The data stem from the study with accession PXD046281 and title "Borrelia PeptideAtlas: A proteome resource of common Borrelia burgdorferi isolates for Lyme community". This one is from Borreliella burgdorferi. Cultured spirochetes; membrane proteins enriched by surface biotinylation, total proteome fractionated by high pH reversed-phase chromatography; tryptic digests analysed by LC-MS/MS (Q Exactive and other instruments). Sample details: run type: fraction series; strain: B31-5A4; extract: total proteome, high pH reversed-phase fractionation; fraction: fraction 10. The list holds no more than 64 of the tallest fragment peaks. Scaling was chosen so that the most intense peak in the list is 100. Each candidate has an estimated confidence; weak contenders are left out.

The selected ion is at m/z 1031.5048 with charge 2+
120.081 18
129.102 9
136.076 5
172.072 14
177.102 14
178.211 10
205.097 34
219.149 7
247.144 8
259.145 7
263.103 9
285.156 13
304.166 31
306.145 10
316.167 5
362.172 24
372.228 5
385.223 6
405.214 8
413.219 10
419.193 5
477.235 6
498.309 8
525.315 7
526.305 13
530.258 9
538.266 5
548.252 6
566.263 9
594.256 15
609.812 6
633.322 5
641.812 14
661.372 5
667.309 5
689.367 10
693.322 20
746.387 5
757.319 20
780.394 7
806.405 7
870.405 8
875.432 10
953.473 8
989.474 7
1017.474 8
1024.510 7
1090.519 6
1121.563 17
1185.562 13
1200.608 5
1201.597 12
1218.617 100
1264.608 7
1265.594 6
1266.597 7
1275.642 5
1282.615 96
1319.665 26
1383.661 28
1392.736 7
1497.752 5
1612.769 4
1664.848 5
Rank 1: GFVFDITPPAFIYGENM(+15.99)K [0.99]
Elemental formula: C98H140N20O27S
Error: +1.6 ppm
Intensity explained: 79%
Precursor neutral mass: 2060.995 Da
Identified fragments: y5 594.256, y6 757.319, y7 870.405, y8 1017.474, y10 1185.562, y11 1282.615, y11++ 641.812, y12 1383.661, b2 205.097, b3 304.166, b5 566.263, b7 780.394, y1-H2O 129.102, y5-CH4SO 530.258, y6-CH4SO 693.322, y7-CH4SO 806.405, y8-CH4SO 953.473, y9-CH4SO 1024.510, y10-CH4SO 1121.563, y11-CH4SO 1218.617, y11-H2O 1264.608, y11-NH3 1265.594, y11-CH4SO++ 609.812, y12-CH4SO 1319.665, b5-H2O 548.252, a2 177.102, a5 538.266, int FV-CO 219.149, int FV 247.144, int FD 263.103, int PAF 316.167, int VFD 362.172, int PPAF 413.219, int FDIT 477.235, int PPAFI 526.305, int PPAFIY 689.367, immonium F 120.081, immonium Y 136.076, y11-NH3 iso1 1266.597